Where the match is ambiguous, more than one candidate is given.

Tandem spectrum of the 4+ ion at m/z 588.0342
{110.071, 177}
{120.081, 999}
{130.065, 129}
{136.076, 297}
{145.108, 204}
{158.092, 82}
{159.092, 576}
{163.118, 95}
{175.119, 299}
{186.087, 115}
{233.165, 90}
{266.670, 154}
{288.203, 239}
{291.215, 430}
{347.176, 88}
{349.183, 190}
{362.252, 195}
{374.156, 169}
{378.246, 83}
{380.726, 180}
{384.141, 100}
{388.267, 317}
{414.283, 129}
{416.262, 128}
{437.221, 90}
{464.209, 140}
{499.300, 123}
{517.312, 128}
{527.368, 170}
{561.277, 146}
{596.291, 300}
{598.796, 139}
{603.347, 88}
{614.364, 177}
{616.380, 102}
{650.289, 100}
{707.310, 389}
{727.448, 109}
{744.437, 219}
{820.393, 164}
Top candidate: [+144.1021]-QGHEPPTFTGWFLGWDSSR
ID confidence: 0.99
Mods: an iTRAQ 4-plex tag on the N-terminus
Molecular formula: C106[13C]3H149N28[15N]O30
Theoretical neutral mass: 2348.1096 Da
Error: -0.8 ppm
Protein: Scinderin (Scin, Q60604)
Species: Mus musculus
Order not shown by the fragments: Q1-E4, P6-G10, W11-F12
Assignments: imm(H) = 110.071; imm(F) = 120.081; tag ion = 145.108; y1-NH3+ = 158.092; imm(W) = 159.092; y1+ = 175.119; b5++ = 347.176; y3+ = 349.183; b7-H2O++ = 437.221; y4+ = 464.209; b9-H2O++ = 561.277; b4+ = 596.291; b10++ = 598.796; y5+ = 650.289; y6+ = 707.310; y7+ = 820.393

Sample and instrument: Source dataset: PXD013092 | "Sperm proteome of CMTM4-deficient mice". This one is from Mus musculus. The sample: material: sperm; itraq mix: Cmtm4 knockout and wild type. Proteolysis was carried out with trypsin. Tandem mass spectra were obtained on Q Exactive.